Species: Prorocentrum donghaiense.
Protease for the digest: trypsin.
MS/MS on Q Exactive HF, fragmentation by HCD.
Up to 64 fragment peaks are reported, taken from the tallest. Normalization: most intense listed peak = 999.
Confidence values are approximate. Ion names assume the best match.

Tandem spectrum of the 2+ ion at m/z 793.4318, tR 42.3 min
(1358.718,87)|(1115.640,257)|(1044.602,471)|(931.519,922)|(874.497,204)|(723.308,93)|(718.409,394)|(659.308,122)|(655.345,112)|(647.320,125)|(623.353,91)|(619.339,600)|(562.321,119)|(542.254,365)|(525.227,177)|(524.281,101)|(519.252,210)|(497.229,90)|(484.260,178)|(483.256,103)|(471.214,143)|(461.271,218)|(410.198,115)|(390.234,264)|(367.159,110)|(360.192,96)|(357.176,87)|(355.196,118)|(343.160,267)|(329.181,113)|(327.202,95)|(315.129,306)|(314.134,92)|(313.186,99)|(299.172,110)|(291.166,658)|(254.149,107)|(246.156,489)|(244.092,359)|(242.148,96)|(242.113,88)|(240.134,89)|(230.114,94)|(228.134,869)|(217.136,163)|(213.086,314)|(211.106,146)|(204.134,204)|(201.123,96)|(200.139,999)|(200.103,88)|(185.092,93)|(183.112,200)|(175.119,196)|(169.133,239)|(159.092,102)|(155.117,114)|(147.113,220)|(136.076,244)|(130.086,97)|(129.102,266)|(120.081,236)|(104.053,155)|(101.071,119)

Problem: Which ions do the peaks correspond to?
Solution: imm(Q) at 101.071, y(1)-H2O at 129.102, y(1)-NH3 at 130.086, y(1) at 147.113, int(QA) at 200.103, a(2) at 200.139, y(2) at 204.134, b(2)-NH3 at 211.106, b(2) at 228.134, int(GTA) at 230.114, int(ALG) at 242.148, int(DQ) at 244.092, y(3) at 291.166, int(ALGG) at 299.172, int(QAL) at 313.186, int(DQA) at 315.129, int(LGGV) at 327.202, int(VGTA) at 329.181, b(3) at 343.160, int(LDQ) at 357.176, y(4) at 390.234, y(5) at 461.271, b(4) at 471.214, b(5)-NH3 at 525.227, b(5) at 542.254, y(6) at 562.321, y(7) at 619.339, b(6) at 655.345, y(8) at 718.409, y(10) at 874.497, y(11) at 931.519, y(12) at 1044.602, y(13) at 1115.640, y(15) at 1358.718

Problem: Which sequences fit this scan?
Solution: NLDQALGGVVGTAVSGK
Confidence in the match: 0.99

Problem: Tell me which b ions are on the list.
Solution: b2, b3, b4, b5 and b6.

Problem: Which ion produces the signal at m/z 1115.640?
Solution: m/z: 1115.640 | Ion: y(13) | Description: the last 13 residues (ALGGVVGTAVSGK), charge 1+

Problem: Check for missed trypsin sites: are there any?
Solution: Zero.